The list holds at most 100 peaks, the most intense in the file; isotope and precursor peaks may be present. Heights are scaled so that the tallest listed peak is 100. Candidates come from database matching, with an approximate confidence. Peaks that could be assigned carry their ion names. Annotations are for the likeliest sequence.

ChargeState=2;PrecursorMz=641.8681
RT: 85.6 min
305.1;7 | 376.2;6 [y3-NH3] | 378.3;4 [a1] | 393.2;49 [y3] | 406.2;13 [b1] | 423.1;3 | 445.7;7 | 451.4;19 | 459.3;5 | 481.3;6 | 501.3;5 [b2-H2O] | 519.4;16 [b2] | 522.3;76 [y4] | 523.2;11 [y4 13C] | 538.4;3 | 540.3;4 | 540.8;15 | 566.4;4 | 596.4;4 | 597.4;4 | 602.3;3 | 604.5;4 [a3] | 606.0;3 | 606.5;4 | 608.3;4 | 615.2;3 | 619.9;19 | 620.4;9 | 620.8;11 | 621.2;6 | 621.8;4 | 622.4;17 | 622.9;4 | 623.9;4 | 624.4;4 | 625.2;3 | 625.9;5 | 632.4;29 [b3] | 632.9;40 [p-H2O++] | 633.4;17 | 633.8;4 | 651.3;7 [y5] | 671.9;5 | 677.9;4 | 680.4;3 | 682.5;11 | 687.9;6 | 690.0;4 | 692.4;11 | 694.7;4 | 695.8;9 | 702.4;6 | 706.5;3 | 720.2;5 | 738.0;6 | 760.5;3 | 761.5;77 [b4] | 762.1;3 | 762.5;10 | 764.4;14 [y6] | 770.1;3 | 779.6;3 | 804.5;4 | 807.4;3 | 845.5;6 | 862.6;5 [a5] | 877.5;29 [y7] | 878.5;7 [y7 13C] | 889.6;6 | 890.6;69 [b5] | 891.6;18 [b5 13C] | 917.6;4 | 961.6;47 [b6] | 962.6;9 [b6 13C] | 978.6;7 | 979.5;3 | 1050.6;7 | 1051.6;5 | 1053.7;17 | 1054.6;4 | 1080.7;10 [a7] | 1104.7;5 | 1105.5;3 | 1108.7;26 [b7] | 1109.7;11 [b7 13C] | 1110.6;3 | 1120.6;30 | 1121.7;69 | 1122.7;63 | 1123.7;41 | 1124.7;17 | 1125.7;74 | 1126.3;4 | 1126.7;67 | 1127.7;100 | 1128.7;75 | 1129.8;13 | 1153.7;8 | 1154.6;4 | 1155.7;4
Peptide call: (tmtpro)-TLLEEAFR (confidence 0.99)
Modified residues: a TMTpro tag on the N-terminus
Chemical formula: C52[13C]7H96N12[15N]2O17
Explained intensity: 38%
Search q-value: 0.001
Measured neutral mass: 1281.722 Da
Peptide ends: one end was not made by the enzyme
Residues whose order the peaks leave open: none

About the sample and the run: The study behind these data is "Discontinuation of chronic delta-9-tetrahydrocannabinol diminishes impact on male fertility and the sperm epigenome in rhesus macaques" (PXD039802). Species sampled: Macaca mulatta. Recorded for this sample: run type: fraction series; material: seminal fluid; mixed conditions: pre-THC, moderate THC, heavy THC and post-discontinuation samples plus pooled reference. Digestion protease: trypsin. These spectra were measured on Orbitrap Fusion. Fragment masses are of low resolution, good to about 0.5 m/z.